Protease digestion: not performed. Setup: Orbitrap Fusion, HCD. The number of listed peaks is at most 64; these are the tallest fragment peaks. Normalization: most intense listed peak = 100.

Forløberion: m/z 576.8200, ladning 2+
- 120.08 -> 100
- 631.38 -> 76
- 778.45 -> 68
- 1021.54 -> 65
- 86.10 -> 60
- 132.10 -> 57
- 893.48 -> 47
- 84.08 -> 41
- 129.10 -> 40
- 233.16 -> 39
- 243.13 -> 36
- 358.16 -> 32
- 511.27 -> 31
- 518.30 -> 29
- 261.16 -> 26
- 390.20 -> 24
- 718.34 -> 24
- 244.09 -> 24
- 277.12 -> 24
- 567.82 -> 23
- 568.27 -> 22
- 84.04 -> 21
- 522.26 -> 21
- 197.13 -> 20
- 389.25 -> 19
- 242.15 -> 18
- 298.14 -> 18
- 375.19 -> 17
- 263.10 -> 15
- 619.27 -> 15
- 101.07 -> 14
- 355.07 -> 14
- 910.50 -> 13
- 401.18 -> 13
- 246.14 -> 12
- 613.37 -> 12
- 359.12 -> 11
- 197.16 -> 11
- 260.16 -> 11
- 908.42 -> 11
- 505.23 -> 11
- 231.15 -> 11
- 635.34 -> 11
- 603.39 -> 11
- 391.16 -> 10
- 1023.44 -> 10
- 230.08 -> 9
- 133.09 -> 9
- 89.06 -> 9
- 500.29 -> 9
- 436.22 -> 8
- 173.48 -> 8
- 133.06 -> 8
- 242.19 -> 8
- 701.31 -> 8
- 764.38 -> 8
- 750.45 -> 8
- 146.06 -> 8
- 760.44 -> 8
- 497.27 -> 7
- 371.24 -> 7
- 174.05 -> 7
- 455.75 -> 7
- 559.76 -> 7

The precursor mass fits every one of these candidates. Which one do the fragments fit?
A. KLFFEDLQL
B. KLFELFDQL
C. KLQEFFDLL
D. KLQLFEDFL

Candidate B. Per candidate, the matched b and y ions number 8 for A, 14 for B, 4 for C and 4 for D.

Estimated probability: 0.99
Fragment assignments: 84.04 = immonium E-H2O, 84.08 = immonium K-NH3, 86.10 = immonium L/I, 101.07 = immonium Q, 120.08 = immonium F, 132.10 = y1, 233.16 = int LF-CO, 242.15 = y2-H2O, 242.19 = b2, 243.13 = y2-NH3, 244.09 = int DQ, 260.16 = y2, 261.16 = int LF, 263.10 = int FD, 277.12 = int FE, 358.16 = y3-NH3, 371.24 = b3-H2O, 375.19 = y3, 389.25 = b3, 390.20 = int LFE, 391.16 = int FDQ, 500.29 = b4-H2O, 505.23 = y4-NH3, 511.27 = b8++, 518.30 = b4, 522.26 = y4, 567.82 = prec-H2O++, 603.39 = a5, 613.37 = b5-H2O, 631.38 = b5, 635.34 = y5, 750.45 = a6, 760.44 = b6-H2O, 764.38 = y6, 778.45 = b6, 893.48 = b7, 1021.54 = b8